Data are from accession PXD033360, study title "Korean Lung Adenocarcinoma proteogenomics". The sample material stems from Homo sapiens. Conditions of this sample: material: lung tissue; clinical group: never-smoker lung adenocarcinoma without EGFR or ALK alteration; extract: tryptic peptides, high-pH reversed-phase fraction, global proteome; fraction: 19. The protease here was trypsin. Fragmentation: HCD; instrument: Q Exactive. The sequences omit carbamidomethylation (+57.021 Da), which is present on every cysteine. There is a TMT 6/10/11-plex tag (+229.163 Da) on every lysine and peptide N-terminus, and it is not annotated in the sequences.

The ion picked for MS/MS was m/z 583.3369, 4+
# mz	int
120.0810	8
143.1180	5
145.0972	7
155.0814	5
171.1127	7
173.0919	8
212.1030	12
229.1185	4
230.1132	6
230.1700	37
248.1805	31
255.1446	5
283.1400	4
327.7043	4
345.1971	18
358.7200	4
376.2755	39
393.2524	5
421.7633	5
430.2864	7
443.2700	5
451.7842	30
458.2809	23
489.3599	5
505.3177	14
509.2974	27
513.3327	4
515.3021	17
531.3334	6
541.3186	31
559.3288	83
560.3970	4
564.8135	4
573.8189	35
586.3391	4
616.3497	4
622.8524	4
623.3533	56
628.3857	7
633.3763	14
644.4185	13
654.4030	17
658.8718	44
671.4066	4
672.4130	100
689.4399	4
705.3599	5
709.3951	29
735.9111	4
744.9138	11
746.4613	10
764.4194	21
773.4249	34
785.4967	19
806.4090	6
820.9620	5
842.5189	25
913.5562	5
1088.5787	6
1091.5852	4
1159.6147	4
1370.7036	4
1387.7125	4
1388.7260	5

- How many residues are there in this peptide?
  The peptide is 17 residues long.

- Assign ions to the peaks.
  376.28 y1 +K; 505.32 y2 +E; 633.38 y3 +Q; 746.46 y4 +L; 451.78 y5++ +R; 509.30 y6++ +D; 573.82 y7++ +E; 623.35 y8++ +V; 658.87 y9++ +A; 709.40 y10++ +T; 744.91 y11++ +A; 773.42 y12++ +G; 345.20 b1 +D; 458.28 b2 +L; 559.33 b3 +T; 672.41 b4 +L; 785.50 b5 +L; 842.52 b6 +G; 913.56 b7 +A; 616.35 y3-NH3; 443.27 y5-NH3++; 564.81 y7-H2O++; 735.91 y11-H2O++; 764.42 y12-H2O++; 820.96 y13-H2O++; 541.32 b3-H2O; 654.40 b4-H2O; 430.29 a2; 531.33 a3; 644.42 a4; 143.12 int LG-CO; 145.10 int AT-CO; 155.08 int AT-H2O; 171.11 int LG; 173.09 int AT; 212.10 int GAT-H2O; 229.12 int VE; 230.11 int GAT; 230.17 whole tag

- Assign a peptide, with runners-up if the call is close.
  DLTLLGATAVEDRLQEK [almost certain]

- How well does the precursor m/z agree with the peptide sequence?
  From the calculated m/z, 583.3387, an error of -3.2 ppm follows.

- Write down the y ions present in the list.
  y1, y2, y3, y4, y5, y6, y7, y8, y9, y10, y11 and y12.

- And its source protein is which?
  Phospholipid-transporting ATPase IH (ATP11A, P98196), residues 652 to 668.

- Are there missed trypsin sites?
  1, on the C-terminal side of R13.